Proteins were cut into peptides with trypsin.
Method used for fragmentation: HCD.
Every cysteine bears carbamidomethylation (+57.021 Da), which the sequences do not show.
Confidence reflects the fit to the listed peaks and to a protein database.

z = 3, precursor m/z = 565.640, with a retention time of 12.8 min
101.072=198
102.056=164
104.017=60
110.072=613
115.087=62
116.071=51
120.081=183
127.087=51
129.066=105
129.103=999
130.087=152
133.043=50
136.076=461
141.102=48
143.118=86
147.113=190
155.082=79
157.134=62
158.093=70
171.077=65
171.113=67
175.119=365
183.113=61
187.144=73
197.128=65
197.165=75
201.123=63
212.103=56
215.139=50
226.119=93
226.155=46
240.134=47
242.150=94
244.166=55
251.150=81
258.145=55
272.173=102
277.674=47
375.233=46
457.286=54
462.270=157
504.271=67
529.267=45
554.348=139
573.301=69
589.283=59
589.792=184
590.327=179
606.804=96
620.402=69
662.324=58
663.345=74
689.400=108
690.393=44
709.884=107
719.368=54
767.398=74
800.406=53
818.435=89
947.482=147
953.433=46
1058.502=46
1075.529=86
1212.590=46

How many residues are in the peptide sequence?
It contains 14 residues.

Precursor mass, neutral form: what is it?
The m/z less the proton mass (1.00728), all multiplied by 3, is 1693.898 Da.

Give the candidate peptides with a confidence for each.
KIQIHQEEVQSSLR
Reliability: 90%

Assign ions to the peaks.
Imm-Q 101.072; Imm-E 102.056; Imm-H 110.072; y1-NH3 158.093; y1 175.119; y3 375.233; y4 462.270; y9-H2O²⁺ 529.267; y5-NH3 573.301; y5 590.327; y10²⁺ 606.804; y11²⁺ 663.345; y6 689.400; y7 818.435; y8 947.482; y9-NH3 1058.502; y9 1075.529; y10 1212.590

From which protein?
Nesprin-1 (SYNE1, Q8NF91), residues 4926 to 4939.

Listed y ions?
y1, y3, y4, y5, y6, y7, y8, y9, y10 and y11.

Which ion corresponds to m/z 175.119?
Identity of m/z 175.119: y1 - the last residue (R), charge 1+.